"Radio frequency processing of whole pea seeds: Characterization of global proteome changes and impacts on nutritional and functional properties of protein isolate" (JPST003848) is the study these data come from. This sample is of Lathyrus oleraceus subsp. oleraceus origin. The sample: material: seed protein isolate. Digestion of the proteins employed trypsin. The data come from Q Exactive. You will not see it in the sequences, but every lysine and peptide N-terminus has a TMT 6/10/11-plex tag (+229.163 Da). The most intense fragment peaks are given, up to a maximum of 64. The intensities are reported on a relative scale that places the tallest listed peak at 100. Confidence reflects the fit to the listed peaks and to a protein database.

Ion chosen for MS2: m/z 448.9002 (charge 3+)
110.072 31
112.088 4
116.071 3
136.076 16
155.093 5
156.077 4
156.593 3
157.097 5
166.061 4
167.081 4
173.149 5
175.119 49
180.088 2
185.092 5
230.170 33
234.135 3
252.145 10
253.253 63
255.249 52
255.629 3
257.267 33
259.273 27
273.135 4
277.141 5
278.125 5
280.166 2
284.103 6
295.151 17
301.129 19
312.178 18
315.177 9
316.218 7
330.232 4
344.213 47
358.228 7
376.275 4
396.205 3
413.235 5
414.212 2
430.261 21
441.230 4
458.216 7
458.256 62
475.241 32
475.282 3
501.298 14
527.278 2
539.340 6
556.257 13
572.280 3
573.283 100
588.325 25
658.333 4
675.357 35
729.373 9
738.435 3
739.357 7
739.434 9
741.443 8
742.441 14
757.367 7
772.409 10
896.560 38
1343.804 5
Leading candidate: NNDPSLYHR (confidence 0.99)
Formula: C55[13C]4H90N17[15N]O18
Error: +0.2 ppm
Matched intensity: 62%
Cleavages seen: 8 of 8
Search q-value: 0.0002
Order not shown by the fragments: none
Marked peaks:
175.119  y1
312.178  y2
156.593  y2^2
475.241  y3
588.325  y4
675.357  y5
772.409  y6
344.213  b1
458.256  b2
573.283  b3
757.367  b5
295.151  y2-NH3
458.216  y3-NH3
658.333  y5-NH3
441.230  b2-NH3
556.257  b3-NH3
739.357  b5-H2O
316.218  a1
430.261  a2
729.373  a5
157.097  PS-CO internal
167.081  PS-H2O internal
185.092  PS internal
273.135  YH-CO internal
301.129  YH internal
414.212  LYH internal
110.072  immonium H
112.088  immonium R-NH3
136.076  immonium Y
230.170  cleaved tag